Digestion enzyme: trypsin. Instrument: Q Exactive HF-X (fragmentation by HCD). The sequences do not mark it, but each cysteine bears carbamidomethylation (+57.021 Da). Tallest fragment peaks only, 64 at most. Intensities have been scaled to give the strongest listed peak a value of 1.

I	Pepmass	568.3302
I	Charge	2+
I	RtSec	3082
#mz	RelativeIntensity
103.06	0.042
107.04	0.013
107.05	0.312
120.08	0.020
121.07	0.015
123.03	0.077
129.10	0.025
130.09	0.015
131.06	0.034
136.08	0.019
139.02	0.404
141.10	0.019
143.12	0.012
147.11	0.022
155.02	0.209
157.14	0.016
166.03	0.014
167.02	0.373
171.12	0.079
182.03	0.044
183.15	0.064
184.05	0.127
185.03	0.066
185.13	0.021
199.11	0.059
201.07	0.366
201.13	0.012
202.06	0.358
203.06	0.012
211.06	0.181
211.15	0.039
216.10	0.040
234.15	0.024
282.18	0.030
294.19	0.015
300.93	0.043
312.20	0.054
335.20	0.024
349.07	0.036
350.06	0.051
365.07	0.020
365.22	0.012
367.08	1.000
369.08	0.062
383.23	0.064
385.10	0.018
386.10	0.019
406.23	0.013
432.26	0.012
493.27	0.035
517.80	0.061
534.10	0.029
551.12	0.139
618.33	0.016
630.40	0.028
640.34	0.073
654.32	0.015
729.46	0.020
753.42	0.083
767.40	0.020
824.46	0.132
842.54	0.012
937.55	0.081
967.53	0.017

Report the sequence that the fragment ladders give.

For the precursor at m/z 568.3302 in charge state 2+, the neutral mass is 1134.646 Da.

The y ladder begins at 19.018 (water plus a proton) and is read from the C-terminus:
y1 147.11: +128.09 = K
y2 234.15: +87.04 = S
y3 335.20: +101.05 = T
y4 406.23: +71.03 = A
y5 493.27: +87.04 = S
y6 640.34: +147.07 = F
y7 753.42: +113.08 = L/I
y8 824.46: +71.04 = A
y9 937.55: +113.09 = L/I
From the last y ion to the whole peptide (MH+): 198.10 = a gap (could be P + T, in either order)

We read the b series from the N-terminus, starting from a proton (1.007):
b2 199.11: +198.10 = a gap (could be P + T, in either order)
b3 312.20: +113.09 = L/I
b4 383.23: +71.03 = A

From these steps alone: (198.10 Da)LALFSATSK. L stands for leucine or isoleucine, which have the same mass.

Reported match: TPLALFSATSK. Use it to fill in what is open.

198.10 = TP (calculated 198.100)
Total: 1134.628 Da calculated, 1134.646 Da from the precursor.

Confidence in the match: confident
Explained peaks: 120.08: F immonium, 129.10: y1-18, 130.09: y1-17, 147.11: y1, 171.12: a2, 199.11: b2, 234.15: y2, 294.19: b3-18, 312.20: b3, 335.20: y3, 365.22: b4-18, 383.23: b4, 406.23: y4, 493.27: y5, 517.80: y10^2, 640.34: y6, 753.42: y7, 824.46: y8, 937.55: y9